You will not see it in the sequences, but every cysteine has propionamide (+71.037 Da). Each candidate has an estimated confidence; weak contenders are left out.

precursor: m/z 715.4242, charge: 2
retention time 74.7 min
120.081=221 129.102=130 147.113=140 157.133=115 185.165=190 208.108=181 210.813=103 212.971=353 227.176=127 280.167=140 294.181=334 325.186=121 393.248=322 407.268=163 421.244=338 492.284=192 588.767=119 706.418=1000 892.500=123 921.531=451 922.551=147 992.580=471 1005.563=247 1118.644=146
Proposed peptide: QPVIASVSQLIFK, 0.99
Monoisotopic mass: 1428.8341 Da
From protein: Enoyl-[acyl-carrier-protein] reductase, mitochondrial (MECR, Q7YS70)
Order not shown by the fragments: Q1-V3, S6-L10
Marked peaks:
120.081	immonium F
129.102	y1-H2O
147.113	y1
208.108	b2-H2O
227.176	LI internal
294.181	y2
325.186	b3
407.268	y3
421.244	b4-NH3
492.284	b5-NH3
706.418	parent-H2O++
892.500	b9-H2O
921.531	y8
992.580	y9
1005.563	b10-H2O
1118.644	b11-H2O

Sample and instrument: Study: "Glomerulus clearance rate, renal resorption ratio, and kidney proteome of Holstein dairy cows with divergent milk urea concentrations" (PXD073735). Organism(s): Bos taurus. Conditions of this sample: strain: German Holstein; material: kidney cortex and medulla; medium: total mixed ration, 15% crude protein. The peptides result from digestion with trypsin. Instrument = Q Exactive HF.